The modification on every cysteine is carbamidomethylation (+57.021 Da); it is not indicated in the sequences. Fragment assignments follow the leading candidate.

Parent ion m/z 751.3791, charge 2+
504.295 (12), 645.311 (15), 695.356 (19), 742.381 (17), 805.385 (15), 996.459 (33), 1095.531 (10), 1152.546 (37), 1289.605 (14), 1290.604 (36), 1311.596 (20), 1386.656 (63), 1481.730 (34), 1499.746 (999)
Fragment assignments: 504.30 (b4), 742.38 (precursor-H2O^2)
Putative peptide: TFVREYDSMVVR
How sure: about even
Measured neutral mass: 1500.744 Da

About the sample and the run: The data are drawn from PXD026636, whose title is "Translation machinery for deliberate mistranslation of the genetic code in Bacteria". This sample is of Escherichia coli origin. Conditions of this sample: material: affinity-purified GFP-mCherry reporter protein; extract: trypsin and chymotrypsin digest. Digestion protease: trypsin. The measurements were made on timsTOF Pro.